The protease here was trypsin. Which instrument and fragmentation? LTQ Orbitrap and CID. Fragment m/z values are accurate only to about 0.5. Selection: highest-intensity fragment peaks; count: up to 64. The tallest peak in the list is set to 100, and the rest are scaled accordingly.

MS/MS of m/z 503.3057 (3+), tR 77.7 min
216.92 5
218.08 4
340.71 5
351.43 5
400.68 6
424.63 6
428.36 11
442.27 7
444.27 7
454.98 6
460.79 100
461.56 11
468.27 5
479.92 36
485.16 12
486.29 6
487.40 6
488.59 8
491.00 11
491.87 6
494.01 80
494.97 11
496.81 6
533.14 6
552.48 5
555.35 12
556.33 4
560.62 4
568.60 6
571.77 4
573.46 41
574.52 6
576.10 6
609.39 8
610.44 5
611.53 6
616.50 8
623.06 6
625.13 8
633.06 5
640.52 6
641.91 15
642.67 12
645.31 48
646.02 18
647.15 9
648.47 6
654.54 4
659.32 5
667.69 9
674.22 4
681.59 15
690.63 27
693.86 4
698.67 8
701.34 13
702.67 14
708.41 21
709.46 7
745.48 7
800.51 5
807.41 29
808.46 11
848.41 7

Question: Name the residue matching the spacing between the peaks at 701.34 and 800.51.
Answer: The residue matching the gap of 99.17 is valine (V), residue mass 99.07.

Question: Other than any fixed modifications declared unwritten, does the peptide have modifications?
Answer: No modifications to list.

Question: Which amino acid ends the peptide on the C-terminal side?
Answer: K, lysine.

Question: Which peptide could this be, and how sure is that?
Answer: AGPHFVVVKEALLK
Confidence: almost certain

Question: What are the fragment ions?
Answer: y11³⁺ 428.36, y4 444.27, y12³⁺ 460.79, b9²⁺ 468.27, y13³⁺ 479.92, y9-H2O²⁺ 491.00, y5-H2O 555.35, y5 or y10²⁺ 573.46, b6 609.39, b12²⁺ 625.13, y11²⁺ 641.91, b13²⁺ or y12-H2O²⁺ 681.59, y12²⁺ 690.63, y6 701.34, b7 708.41, b7 M+1 709.46, y7 800.51, b8 807.41, b8 M+1 808.46

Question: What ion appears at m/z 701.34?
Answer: m/z 701.34, ion y6, the last 6 residues (KEALLK), charge 1+.

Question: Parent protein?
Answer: Leghemoglobin-1 (KIW84_030845, A0A9D4XQT3, Pisum sativum), residues 100 to 113.

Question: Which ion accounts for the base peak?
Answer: At m/z 460.79 the ion is y12³⁺, which denotes the last 12 residues (PHFVVVKEALLK), charge 3+.